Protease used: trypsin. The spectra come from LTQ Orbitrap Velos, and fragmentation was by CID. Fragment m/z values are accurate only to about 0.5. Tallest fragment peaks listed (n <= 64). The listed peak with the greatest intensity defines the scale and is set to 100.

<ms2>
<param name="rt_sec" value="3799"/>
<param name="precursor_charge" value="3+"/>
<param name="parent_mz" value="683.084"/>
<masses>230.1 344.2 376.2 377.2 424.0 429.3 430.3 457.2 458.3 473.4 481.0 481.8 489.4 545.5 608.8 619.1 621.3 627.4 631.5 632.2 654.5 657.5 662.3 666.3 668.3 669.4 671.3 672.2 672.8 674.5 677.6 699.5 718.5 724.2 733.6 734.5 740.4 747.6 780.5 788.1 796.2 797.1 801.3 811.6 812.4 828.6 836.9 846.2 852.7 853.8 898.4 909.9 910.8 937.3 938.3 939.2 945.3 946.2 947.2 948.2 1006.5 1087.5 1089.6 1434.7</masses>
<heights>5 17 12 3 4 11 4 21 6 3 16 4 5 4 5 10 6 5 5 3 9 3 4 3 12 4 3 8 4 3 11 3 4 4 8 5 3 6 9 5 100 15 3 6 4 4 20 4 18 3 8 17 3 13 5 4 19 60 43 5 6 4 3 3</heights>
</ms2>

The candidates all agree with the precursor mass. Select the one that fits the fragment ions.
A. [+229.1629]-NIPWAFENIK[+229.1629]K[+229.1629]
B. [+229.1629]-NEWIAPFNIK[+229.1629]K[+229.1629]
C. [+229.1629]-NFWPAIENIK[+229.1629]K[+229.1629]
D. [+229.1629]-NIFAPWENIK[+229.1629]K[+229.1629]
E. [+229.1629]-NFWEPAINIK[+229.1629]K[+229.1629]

Option A. How many b and y ions does each candidate match? 18 for A, 11 for B, 12 for C, 13 for D and 11 for E.

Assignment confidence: 99%
Peak annotations: 344.2 b1+, 376.2 y1+, 377.2 y1+ iso1, 429.3 a2+, 457.2 b2+, 458.3 b2+ iso1, 481.0 y4++, 545.5 y5++, 619.1 y6++, 654.5 y7++, 733.6 y2+, 740.4 b4+, 747.6 y8++, 796.2 y9++, 811.6 b5+, 812.4 b5+ iso1, 828.6 y3-H2O+, 836.9 b10++, 852.7 y10++, 1087.5 b7+, 1089.6 y5+